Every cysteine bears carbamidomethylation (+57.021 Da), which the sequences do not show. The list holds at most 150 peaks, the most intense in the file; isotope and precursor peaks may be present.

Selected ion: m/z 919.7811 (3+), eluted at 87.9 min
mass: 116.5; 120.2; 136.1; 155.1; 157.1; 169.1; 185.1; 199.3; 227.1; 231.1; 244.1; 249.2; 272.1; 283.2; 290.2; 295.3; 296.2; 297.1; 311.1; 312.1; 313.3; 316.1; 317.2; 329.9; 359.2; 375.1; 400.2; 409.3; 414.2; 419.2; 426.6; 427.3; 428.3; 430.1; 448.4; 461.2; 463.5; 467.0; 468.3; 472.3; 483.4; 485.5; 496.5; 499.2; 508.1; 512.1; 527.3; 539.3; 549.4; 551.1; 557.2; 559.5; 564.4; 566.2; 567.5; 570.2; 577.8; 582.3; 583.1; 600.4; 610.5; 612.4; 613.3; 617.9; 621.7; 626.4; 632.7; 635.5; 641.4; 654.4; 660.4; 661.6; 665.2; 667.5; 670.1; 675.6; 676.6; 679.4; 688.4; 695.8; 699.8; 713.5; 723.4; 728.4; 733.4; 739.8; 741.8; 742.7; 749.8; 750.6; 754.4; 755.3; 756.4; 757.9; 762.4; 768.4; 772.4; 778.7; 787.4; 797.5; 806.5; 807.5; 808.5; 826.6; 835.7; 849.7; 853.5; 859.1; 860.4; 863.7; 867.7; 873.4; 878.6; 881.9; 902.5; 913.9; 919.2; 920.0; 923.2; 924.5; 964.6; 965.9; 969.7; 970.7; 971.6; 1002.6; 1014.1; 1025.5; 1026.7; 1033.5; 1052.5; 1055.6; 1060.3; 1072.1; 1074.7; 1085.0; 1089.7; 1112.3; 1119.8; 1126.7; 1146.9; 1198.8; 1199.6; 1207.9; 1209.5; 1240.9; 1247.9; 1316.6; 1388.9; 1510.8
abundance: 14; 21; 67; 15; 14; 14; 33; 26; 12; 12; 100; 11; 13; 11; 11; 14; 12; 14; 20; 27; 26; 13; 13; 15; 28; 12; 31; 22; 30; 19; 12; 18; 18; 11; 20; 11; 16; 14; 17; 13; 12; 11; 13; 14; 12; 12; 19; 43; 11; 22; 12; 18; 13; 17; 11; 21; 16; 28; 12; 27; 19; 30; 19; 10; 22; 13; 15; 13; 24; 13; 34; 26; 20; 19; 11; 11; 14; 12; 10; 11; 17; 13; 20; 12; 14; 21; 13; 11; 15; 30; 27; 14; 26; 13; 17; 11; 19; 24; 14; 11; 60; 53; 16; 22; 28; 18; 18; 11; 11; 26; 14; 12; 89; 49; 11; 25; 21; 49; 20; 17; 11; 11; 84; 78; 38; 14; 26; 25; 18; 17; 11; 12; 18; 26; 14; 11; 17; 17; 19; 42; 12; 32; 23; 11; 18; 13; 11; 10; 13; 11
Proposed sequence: VSPSQTPALADADSYGATFAFTVTDPK (0.90)
Modified residues: none
Elemental formula: C123H185N29O43
Error: +1.2 ppm
Share of listed intensity explained: 16%
Backbone bonds with an ion: 10 of 26
Organism: Methylorubrum extorquens
Ion assignments:
120.2 → imm(F)
136.1 → imm(Y)
244.1 → y2
359.2 → y3
499.2 → b5
559.5 → y5
600.4 → b6
660.4 → y6
679.4 → b7-H2O
768.4 → b8
878.6 → y8
1025.5 → y9
1026.7 → y9 isotope
1126.7 → y10

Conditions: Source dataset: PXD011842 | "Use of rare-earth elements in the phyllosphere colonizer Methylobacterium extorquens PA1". The sample is from Methylorubrum extorquens PA1. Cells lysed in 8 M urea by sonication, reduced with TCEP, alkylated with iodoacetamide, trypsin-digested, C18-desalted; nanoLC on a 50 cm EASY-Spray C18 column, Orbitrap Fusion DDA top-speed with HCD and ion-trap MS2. Experimental condition: strain: PA1; material: bacterial cells. Digested with trypsin. These are HCD spectra acquired on Orbitrap Fusion. MS2 resolution: low (0.5 m/z tolerance).